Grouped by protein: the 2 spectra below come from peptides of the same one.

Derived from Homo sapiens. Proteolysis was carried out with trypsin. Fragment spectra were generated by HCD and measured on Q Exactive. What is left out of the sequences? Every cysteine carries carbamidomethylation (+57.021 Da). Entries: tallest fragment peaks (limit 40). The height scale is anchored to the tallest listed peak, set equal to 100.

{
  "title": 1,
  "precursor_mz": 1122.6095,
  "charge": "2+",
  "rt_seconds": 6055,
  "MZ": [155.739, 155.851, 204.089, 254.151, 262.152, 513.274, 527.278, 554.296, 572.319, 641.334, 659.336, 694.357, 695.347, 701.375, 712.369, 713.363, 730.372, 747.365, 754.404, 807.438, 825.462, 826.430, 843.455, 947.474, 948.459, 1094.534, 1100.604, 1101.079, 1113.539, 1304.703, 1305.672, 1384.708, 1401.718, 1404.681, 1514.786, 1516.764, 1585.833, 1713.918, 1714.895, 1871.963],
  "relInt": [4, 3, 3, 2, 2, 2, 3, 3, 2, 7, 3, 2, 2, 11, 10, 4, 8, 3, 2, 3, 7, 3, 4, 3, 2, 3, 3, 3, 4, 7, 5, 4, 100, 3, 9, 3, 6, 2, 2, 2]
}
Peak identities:
y12	1401.718
y12++	701.375
b8-H2O	712.369
y13	1514.786
b8	730.372
b9-H2O	825.462
b7-H2O	641.334
y14	1585.833
y12-NH3	1384.708
b9	843.455
y9	1094.534
y6	747.365
y4	527.278
b9-NH3	826.430
y8	947.474
b7	659.336
y17	1871.963
b3-H2O	254.151
y15	1713.918
y2	262.152
b6-H2O	513.274
Peptide candidates:
1. ASLTGTQALPPLFSLGYHQSR | 0.99

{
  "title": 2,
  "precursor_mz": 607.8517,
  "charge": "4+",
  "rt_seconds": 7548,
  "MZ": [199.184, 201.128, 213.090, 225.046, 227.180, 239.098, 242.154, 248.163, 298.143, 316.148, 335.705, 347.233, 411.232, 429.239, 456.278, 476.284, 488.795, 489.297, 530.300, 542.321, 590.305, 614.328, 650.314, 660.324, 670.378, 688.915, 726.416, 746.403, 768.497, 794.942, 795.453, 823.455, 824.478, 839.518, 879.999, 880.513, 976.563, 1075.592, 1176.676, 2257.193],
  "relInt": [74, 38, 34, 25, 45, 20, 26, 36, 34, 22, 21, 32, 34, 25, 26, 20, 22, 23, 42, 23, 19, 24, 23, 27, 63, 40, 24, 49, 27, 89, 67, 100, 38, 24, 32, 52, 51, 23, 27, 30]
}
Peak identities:
y15++	823.455
y14++	794.942
a2	199.184
b6	670.378
y8	976.563
y13++	746.403
b2	227.180
y14+++	530.300
y12++	688.915
y2	248.163
b4-H2O	411.232
internal PD	213.090
y16++	879.999
y3	347.233
y10	1176.676
internal LQ	242.154
b4	429.239
y7	839.518
y6	726.416
y8++ iso1	489.297
b5	542.321
y8++	488.795
y4	476.284
Peptide candidates:
1. LLDSLQLGPDSLTVHLIHEVTK | 0.99

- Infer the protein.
  Neutral alpha-glucosidase AB (GANAB, Q14697).

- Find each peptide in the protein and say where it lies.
  LLDSLQLGPDSLTVHLIHEVTK (63-84), ASLTGTQALPPLFSLGYHQSR (380-400).

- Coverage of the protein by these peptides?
  5% coverage, from 43 of 944 residues.